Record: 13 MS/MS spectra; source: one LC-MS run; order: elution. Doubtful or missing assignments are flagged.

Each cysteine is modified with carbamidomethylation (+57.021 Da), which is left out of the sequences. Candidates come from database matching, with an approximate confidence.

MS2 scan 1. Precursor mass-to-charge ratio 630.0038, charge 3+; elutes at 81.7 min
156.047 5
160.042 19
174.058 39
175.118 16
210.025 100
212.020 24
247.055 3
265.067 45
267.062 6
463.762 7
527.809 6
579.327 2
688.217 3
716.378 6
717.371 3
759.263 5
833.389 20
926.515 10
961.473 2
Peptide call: RFQGATGDKPLHYLQR picked at isotope +1
Estimated confidence: 0.90
Monoisotopic mass: 1885.9911 Da
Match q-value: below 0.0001
Neutral mass: 1886.990 Da (M+1 peak)
Marked peaks: 175.118 y1; 579.327 y4; 716.378 y5; 926.515 y7; 463.762 y7²⁺; 527.809 y8²⁺; 833.389 b8; 961.473 b9

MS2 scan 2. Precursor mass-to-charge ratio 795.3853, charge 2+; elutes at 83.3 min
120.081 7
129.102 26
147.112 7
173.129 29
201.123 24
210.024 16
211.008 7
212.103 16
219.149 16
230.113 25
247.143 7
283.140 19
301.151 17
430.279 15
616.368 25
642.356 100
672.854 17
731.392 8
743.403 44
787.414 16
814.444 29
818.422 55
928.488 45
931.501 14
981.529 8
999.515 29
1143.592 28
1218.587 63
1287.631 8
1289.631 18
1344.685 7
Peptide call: AASAAGDDLSN[+0.9840]AAVEVK
Estimated confidence: 0.98
Monoisotopic mass: 1588.7580 Da
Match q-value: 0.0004
Neutral mass: 1588.756 Da
Marked peaks: 147.112 y1; 616.368 y6; 731.392 y7; 818.422 y8; 931.501 y9; 1218.587 y12; 1289.631 y13; 230.113 b3; 301.151 b4; 129.102 y1-H2O; 212.103 b3-H2O; 283.140 b4-H2O

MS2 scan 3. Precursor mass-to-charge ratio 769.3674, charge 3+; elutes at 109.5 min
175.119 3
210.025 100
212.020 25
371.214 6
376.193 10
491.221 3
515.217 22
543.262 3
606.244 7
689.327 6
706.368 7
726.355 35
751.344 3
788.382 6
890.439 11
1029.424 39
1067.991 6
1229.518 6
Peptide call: GLDNAVQHKIEAPYYDDGSGR picked at isotope +1
Estimated confidence: 0.90
Monoisotopic mass: 2304.0771 Da
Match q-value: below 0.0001
Neutral mass: 2305.080 Da (M+1 peak)
Marked peaks: 175.119 y1; 376.193 y4; 491.221 y5; 606.244 y6; 1029.424 y9; 515.217 y9²⁺; 1067.991 y19²⁺

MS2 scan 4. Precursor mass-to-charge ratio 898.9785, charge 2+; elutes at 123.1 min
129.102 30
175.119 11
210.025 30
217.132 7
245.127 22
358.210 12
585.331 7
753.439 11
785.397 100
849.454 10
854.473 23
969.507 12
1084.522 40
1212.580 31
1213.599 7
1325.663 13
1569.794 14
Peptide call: VKPFLQN[+0.9840]DTPAPAIER
Estimated confidence: 0.98
Monoisotopic mass: 1795.9468 Da
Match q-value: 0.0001
Neutral mass: 1795.942 Da
Marked peaks: 175.119 y1; 585.331 y5; 753.439 y7; 854.473 y8; 969.507 y9; 1084.522 y10; 1212.580 y11; 1325.663 y12; 1569.794 y14; 785.397 y14²⁺; 849.454 y15²⁺; 217.132 internal PF-CO; 245.127 internal PF; 358.210 internal PFL

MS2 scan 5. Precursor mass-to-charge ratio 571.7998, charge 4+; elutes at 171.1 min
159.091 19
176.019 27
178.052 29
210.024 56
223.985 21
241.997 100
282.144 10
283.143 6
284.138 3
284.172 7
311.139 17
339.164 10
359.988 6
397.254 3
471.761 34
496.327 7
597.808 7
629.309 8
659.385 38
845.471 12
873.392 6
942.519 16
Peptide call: QGLGIGGLKDASDEPWYVLHK picked at isotope +1
Estimated confidence: 0.90
Monoisotopic mass: 2282.1695 Da
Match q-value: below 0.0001
Neutral mass: 2283.170 Da (M+1 peak)
Marked peaks: 284.172 y2; 397.254 y3; 496.327 y4; 659.385 y5; 845.471 y6; 942.519 y7; 471.761 y7²⁺; 282.144 b3-NH3; 339.164 b4-NH3; 597.808 b13-H2O²⁺; 159.091 W immonium

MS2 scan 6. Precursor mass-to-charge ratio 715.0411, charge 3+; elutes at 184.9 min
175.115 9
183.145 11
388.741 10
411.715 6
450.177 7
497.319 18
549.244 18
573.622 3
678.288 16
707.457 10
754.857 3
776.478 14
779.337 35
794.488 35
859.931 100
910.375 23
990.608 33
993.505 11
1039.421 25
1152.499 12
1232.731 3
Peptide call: RIQVPISPVLEMTEVCDR picked at isotope +1
Estimated confidence: 0.98
Monoisotopic mass: 2141.0973 Da
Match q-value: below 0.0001
Neutral mass: 2142.101 Da (M+1 peak)
Marked peaks: 450.177 y3; 549.244 y4; 678.288 y5; 779.337 y6; 910.375 y7; 1039.421 y8; 1152.499 y9; 993.505 y17²⁺; 497.319 b4; 707.457 b6; 794.488 b7; 990.608 b9; 1232.731 b11; 776.478 b7-H2O; 388.741 b7-H2O²⁺

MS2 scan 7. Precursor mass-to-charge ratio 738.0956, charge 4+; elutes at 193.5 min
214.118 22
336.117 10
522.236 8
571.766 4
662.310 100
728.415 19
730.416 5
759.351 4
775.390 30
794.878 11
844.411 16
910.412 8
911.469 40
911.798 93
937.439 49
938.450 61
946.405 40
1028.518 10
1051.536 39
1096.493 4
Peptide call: GYDFTLDYVGEVAGNLHGGYNDDKTAR picked at isotope +2
Estimated confidence: 0.60
Other possibilities: anything else, 0.40
Neutral mass: 2948.353 Da (M+2 peak)
Marked peaks: 1096.493 y10; 759.351 y14²⁺; 794.878 y15²⁺; 844.411 y16²⁺; 937.439 y18²⁺; 336.117 b3; 946.405 b18-NH3²⁺

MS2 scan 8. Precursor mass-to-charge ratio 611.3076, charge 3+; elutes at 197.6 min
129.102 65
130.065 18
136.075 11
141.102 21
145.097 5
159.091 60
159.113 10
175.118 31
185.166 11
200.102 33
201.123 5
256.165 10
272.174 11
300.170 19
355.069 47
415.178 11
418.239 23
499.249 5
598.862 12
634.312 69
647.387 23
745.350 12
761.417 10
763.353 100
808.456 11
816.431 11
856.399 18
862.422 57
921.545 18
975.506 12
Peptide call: AQLEPMWLVESESGVR picked at isotope +1
Estimated confidence: 0.90
Monoisotopic mass: 1829.8982 Da
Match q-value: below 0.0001
Neutral mass: 1830.901 Da (M+1 peak)
Marked peaks: 175.118 y1; 418.239 y4; 634.312 y6; 763.353 y7; 862.422 y8; 975.506 y9; 200.102 b2; 856.399 b7; 745.350 y7-H2O; 272.174 internal WL-CO; 300.170 internal WL; 415.178 internal PMW; 159.091 W immonium

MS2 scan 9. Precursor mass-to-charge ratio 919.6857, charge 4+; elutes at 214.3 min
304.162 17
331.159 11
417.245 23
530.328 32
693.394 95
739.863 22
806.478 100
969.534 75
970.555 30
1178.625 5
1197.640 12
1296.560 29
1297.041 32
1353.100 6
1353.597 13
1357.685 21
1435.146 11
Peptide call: LNQDKHLTDADNIYCAGGATSACDLYIYLIER picked at isotope +2
Estimated confidence: 0.60
Other possibilities: LNQDKHLTDADNLYCAGGATSACDLYIYLIER picked at isotope +2, 0.25
Neutral mass: 3674.714 Da (M+2 peak)
Marked peaks for the leading candidate: 304.162 y2; 417.245 y3; 530.328 y4; 693.394 y5; 806.478 y6; 969.534 y7; 1197.640 y9; 1357.685 y10; 739.863 b13²⁺; 1296.560 b24²⁺; 1353.100 b25²⁺; 1353.597 y24-H2O²⁺; 331.159 internal ATSA

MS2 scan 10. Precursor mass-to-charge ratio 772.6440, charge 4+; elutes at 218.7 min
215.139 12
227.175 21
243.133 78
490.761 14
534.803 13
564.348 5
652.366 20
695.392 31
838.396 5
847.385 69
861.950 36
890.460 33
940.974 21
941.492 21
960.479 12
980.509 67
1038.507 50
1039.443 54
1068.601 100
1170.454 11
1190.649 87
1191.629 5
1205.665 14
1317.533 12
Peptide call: TVILHMPMDPATGPYAWHPGIAIEELAR picked at isotope +1
Estimated confidence: 0.90
Monoisotopic mass: 3085.5518 Da
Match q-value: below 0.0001
Neutral mass: 3086.547 Da (M+1 peak)
Marked peaks: 1068.601 y10; 534.803 y10²⁺; 1205.665 y11; 861.950 y15²⁺; 890.460 y16²⁺; 940.974 y17²⁺; 564.348 b5; 695.392 b6; 1038.507 b9

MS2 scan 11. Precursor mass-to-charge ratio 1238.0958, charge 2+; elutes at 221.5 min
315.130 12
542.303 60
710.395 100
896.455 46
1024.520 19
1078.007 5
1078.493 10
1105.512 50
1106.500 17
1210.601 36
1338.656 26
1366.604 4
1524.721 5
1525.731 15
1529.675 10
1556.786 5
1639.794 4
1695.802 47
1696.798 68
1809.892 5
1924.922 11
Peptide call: LGMTFDIGNWQWQGEPAPQAAR picked at isotope +2
Estimated confidence: 0.90
Monoisotopic mass: 2472.1645 Da
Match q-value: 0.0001
Neutral mass: 2474.177 Da (M+2 peak)
Marked peaks: 542.303 y5; 710.395 y7; 896.455 y9; 1024.520 y10; 1210.601 y11; 1338.656 y12; 1524.721 y13; 1695.802 y15; 1078.007 y19-NH3²⁺; 315.130 internal QGE; 1525.731 y13+i; 1696.798 y15+i

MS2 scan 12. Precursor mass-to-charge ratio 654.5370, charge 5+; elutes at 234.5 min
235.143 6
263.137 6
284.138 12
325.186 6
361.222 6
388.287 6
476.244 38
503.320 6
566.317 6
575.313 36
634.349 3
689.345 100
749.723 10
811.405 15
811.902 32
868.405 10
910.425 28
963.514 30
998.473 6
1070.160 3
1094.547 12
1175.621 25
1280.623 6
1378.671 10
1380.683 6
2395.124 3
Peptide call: LTQIGLKEEYPGTTNPFPWMSEIMDLKK picked at isotope +2
Estimated confidence: 0.75
Other possibilities: LTQIGLKEEYPGTTN[+0.9840]PFPWMSEIMDLKK picked at isotope +1, 0.10
Neutral mass: 3267.649 Da (M+2 peak)
Marked peaks for the leading candidate: 388.287 y3; 503.320 y4; 634.349 y5; 963.514 y8; 1094.547 y9; 1280.623 y10; 689.345 y11²⁺; 811.405 y13²⁺; 1175.621 b10; 910.425 y15-NH3²⁺; 325.186 b3-H2O; 284.138 internal PW; 811.902 y13²⁺+i

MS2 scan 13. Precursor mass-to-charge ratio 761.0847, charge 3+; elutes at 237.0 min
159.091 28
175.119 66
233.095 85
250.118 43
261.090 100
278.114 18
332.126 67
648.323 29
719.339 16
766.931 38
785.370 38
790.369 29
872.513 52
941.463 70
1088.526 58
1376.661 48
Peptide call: NYAGVKDPVVDHLLDTLLAAR picked at isotope +1
Estimated confidence: 0.90
Monoisotopic mass: 2279.2274 Da
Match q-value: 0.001
Neutral mass: 2280.232 Da (M+1 peak)
Marked peaks: 175.119 y1; 872.513 y8; 278.114 b2; 648.323 b12²⁺; 261.090 b2-NH3; 332.126 b3-NH3; 250.118 a2

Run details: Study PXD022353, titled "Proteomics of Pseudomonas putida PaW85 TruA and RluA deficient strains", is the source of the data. The origin of the sample is Pseudomonas putida KT2440. Conditions of this sample: strain: PaW85 (KT2440 isogenic); material: whole cells; genotype: truA deletion; medium: M9 glucose + casamino acids; time: mid-log phase. Protease used: trypsin. Spectra from LTQ Orbitrap XL.